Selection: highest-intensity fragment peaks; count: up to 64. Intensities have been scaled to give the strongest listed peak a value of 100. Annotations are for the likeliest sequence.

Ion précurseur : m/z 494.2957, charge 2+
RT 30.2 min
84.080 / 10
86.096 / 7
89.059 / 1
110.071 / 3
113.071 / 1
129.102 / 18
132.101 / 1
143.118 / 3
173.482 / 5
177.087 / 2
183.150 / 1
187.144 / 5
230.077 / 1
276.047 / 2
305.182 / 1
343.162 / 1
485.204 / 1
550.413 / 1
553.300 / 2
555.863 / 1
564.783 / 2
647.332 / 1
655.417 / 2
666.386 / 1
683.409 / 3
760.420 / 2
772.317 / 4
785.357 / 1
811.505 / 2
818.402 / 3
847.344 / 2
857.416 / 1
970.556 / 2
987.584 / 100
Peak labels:
ion	m/z
y(2)	177.087
y(3)	305.182
y(6)	647.332
y(7)	760.420
b(6)	683.409
b(7)	811.505
b(5)-NH3	553.300
b(6)-NH3	666.386
a(6)	655.417
precursor	987.584
immonium K-NH3	84.080
immonium L/I	86.096
Peptide call: KVLDNIKSA
Estimated confidence: 90%
Lower-ranked matches: n/a
Formula: C43H78N12O14
Calculated monoisotopic mass: 986.5760 Da
Precursor mass error: +0.8 ppm
Matched intensity: 68%
From protein: NHL repeat-containing protein 2 (NHLRC2, Q8NBF2)
Protein's organism: Homo sapiens
Residues whose order the peaks leave open: K1-V2, D4-I6, S8-A9

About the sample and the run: The biological source of the sample is Homo sapiens. Experimental condition: run type: fraction series; strain: SK-N-MC expressing HLA-A*02:01; material: cells; health: Ewing sarcoma; treatment: untreated; extract: HLA class I peptides (bb7.2 immunoprecipitation); fraction: 2. Note that the peptides were measured with no protease digestion. Measured on Orbitrap Fusion.